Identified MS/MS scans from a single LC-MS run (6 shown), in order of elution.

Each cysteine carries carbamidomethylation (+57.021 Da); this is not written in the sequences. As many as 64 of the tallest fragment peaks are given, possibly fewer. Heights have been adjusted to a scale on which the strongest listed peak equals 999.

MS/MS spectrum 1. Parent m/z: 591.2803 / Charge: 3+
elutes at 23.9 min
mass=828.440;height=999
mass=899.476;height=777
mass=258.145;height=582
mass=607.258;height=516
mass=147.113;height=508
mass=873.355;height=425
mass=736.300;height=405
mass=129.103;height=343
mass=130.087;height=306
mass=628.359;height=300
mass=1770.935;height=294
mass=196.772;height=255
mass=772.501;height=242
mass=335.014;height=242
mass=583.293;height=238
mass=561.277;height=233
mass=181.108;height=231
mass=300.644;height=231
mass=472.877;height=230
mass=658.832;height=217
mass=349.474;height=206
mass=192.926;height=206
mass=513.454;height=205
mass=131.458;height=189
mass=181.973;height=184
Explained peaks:
b7	828.440
b8	899.476
y2-18	258.145
y5	607.258
y1	147.113
y7	873.355
y6	736.300
y1-18	129.103
y1-17	130.087
b5	628.359
b10^2+	583.293
Interpretation: RPLNFAEAHESDEEK
Confidence: high, 90%
Formula: C75H114N22O28
Precursor error: +1.0 ppm
Intensity explained: 63%

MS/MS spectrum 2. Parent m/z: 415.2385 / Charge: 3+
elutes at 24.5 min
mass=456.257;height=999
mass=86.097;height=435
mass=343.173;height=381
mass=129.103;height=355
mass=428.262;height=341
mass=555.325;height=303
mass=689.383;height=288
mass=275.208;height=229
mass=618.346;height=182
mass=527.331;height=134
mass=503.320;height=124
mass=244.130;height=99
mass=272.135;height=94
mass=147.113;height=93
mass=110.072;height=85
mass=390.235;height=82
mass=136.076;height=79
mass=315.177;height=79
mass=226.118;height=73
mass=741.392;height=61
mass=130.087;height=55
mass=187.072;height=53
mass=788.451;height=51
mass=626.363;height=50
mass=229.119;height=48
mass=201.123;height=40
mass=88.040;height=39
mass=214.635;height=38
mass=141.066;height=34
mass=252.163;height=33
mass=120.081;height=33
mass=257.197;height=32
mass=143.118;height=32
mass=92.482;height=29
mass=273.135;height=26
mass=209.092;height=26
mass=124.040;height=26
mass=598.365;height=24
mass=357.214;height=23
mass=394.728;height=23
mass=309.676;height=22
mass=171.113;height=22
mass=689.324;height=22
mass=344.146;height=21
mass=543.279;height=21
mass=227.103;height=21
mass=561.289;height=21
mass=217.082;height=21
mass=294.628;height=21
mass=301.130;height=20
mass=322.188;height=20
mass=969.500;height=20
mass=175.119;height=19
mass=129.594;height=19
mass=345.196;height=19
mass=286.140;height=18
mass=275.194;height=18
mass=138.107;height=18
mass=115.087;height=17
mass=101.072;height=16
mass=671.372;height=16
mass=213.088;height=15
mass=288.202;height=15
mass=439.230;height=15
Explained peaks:
b4	456.257
immonium L/I	86.097
b3	343.173
y1-18	129.103
a4	428.262
b5	555.325
y6	689.383
y2	275.208
y5	618.346
a5	527.331
y4	503.320
internal DK	244.130
b2	272.135
y1	147.113
y3	390.235
a3	315.177
b7	741.392
y1-17	130.087
internal DA	187.072
y7	788.451
b6	626.363
internal DL	229.119
internal DL-28	201.123
immonium D	88.040
y4^2+	252.163
y2-18	257.197
internal VA-28	143.118
a6	598.365
internal LDK	357.214
y7^2+	394.728
y5^2+	309.676
internal VA	171.113
internal DLD	344.146
b9	969.500
y2-17^2+	129.594
y6^2+	345.196
internal VAD	286.140
y2^2+	138.107
y6-18	671.372
b4-17	439.230
Interpretation: RDAIVADLDKK
Confidence: very high, 99%
Formula: C53H94N16O18
Precursor error: +0.4 ppm
Intensity explained: 87%

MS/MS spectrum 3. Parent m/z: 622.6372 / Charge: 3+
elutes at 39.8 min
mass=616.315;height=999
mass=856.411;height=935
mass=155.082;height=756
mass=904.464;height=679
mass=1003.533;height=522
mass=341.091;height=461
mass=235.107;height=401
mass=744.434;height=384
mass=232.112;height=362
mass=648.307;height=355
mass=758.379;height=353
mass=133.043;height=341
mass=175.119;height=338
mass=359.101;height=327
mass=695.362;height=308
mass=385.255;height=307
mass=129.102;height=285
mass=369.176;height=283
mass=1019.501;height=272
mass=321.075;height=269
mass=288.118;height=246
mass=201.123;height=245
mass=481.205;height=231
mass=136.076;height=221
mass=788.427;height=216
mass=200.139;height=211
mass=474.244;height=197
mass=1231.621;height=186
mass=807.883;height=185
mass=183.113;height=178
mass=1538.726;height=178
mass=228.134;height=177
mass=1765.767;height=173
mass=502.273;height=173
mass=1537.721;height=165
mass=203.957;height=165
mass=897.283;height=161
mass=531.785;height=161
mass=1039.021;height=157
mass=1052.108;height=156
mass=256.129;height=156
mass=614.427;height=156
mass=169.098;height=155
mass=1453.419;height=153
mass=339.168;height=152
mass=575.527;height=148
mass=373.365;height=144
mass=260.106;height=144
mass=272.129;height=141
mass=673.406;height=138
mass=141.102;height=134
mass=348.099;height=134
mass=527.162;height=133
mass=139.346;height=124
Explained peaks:
y10^2+	616.315
y15^2+	856.411
b2	155.082
y6	758.379
y1	175.119
internal PGPND	481.205
immonium Y	136.076
internal PYGR	474.244
y10	1231.621
y14^2+	807.883
Interpretation: GPPGPNDPYGRPPPYER
Confidence: high, 90%
Formula: C84H120N24O25
Precursor error: +2.2 ppm
Intensity explained: 30%

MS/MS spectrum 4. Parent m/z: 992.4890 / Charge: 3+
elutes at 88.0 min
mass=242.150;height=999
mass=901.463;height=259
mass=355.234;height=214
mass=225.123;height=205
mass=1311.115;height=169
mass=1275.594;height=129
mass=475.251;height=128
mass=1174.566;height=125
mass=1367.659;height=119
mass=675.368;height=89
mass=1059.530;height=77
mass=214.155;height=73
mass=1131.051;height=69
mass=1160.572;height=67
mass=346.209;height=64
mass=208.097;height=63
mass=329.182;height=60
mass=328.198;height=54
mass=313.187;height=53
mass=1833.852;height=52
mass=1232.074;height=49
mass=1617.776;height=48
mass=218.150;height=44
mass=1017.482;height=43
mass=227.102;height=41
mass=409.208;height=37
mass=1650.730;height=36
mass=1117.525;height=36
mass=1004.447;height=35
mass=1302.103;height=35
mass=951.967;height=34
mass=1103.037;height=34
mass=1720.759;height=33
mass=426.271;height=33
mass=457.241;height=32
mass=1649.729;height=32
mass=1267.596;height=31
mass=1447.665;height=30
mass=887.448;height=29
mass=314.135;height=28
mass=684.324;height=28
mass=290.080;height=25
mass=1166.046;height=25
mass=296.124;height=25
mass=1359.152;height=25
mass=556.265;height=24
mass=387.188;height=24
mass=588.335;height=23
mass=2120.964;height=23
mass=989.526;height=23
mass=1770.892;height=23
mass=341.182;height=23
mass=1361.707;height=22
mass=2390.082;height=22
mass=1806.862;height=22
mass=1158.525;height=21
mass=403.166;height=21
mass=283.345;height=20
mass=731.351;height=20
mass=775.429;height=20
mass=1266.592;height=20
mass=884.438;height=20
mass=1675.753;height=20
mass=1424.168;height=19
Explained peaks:
b2	242.150
y8	901.463
b3	355.234
b2-17	225.123
y25^2+	1311.115
y24^2+	1275.594
y4	475.251
y22^2+	1174.566
y26^2+	1367.659
y6	675.368
y10	1059.530
a2	214.155
y21^2+	1131.051
y11	1160.572
y3	346.209
y3-17	329.182
y3-18	328.198
internal QIA	313.187
y23^2+	1232.074
y15	1617.776
y2	218.150
y18^2+	1017.482
internal PE	227.102
y25-18^2+	1302.103
y17^2+	951.967
b4	426.271
y4-18	457.241
y16^2+	887.448
internal PES	314.135
internal PESIEQ	684.324
y22-17^2+	1166.046
internal PES-18	296.124
y26-17^2+	1359.152
internal PESIE	556.265
internal IASD	387.188
y5	588.335
y24-18^2+	1266.592
y8-17	884.438
Interpretation: IQIASDSGGLMERPCSLTGTPESIEQAK
Confidence: very high, 99%
Formula: C123H207N35O46S2
Precursor error: +2.5 ppm
Intensity explained: 83%

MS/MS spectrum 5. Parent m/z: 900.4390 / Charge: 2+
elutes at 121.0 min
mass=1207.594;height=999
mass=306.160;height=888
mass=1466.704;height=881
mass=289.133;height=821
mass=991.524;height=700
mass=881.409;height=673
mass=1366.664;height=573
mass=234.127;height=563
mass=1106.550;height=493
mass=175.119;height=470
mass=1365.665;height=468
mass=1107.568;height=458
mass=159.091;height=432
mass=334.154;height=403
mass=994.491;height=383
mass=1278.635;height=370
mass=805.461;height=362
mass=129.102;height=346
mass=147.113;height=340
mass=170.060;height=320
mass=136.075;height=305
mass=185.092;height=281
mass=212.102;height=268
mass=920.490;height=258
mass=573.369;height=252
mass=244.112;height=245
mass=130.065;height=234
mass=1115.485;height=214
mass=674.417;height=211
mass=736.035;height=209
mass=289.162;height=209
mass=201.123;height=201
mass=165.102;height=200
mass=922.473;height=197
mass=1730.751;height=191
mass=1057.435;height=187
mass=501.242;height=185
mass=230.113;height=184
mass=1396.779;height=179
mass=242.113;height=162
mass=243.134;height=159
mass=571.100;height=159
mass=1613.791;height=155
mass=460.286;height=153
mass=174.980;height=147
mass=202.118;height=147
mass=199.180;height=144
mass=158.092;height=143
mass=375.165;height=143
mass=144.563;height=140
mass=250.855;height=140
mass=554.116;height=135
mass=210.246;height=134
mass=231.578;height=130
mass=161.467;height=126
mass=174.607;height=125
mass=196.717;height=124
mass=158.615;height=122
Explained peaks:
y11	1207.594
a2	306.160
y14	1466.704
y9	991.524
y13 isotope	1366.664
y10	1106.550
y1	175.119
y13	1365.665
immonium W	159.091
b2	334.154
y12	1278.635
y7	805.461
y8	920.490
y5	573.369
y6	674.417
y15	1613.791
y4	460.286
y1-17	158.092
Interpretation: WFTSATDADMTLTLAR
Confidence: very high, 99%
Formula: C79H122N20O26S
Precursor error: +4.1 ppm
Intensity explained: 46%

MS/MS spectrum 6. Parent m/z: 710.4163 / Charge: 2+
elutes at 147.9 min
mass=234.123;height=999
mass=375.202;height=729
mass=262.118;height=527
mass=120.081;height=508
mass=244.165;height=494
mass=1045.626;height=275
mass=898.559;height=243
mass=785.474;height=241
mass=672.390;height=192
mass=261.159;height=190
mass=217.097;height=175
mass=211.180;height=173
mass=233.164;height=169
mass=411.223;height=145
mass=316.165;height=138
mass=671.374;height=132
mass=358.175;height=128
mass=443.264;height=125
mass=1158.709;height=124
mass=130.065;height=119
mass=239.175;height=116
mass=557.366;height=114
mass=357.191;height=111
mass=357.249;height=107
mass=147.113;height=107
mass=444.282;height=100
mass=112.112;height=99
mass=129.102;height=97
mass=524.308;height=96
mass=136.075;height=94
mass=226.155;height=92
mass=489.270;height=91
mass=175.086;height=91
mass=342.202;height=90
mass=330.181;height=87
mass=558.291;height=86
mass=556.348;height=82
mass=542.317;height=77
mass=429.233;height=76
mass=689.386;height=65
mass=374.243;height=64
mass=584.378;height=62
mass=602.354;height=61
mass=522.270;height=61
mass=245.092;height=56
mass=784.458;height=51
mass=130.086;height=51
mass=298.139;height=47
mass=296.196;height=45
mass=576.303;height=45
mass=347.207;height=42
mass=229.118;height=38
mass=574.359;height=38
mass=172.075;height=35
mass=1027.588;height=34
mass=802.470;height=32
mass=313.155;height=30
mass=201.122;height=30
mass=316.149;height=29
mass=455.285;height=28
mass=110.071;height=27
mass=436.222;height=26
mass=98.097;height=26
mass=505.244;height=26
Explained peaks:
a2	234.123
b3	375.202
b2	262.118
immonium F	120.081
y2	244.165
y9	1045.626
y8	898.559
y7	785.474
y6	672.390
internal FL	261.159
internal FL-28	233.164
b3-17	358.175
y10	1158.709
y5	557.366
b3-18	357.191
y3	357.249
y1	147.113
y4	444.282
y1-18	129.102
y2-18	226.155
internal FLID	489.270
internal LID	342.202
internal IDLS	429.233
internal LFL	374.243
b4	522.270
b2-17	245.092
y1-17	130.086
internal DLS-18	298.139
a3	347.207
internal ID	229.118
internal LS	201.122
internal DLS	316.149
internal LIDL	455.285
b4-17	505.244
Interpretation: NFLFLIDLSLPK
Confidence: very high, 99%
Formula: C70H110N14O17
Precursor error: +0.5 ppm
Intensity explained: 72%

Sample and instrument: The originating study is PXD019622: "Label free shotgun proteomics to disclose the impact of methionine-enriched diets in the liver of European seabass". The sample under study is from Dicentrarchus labrax. The sample: material: liver; time: 85 days of feeding. The digesting enzyme was trypsin. The measurements were made on Q Exactive.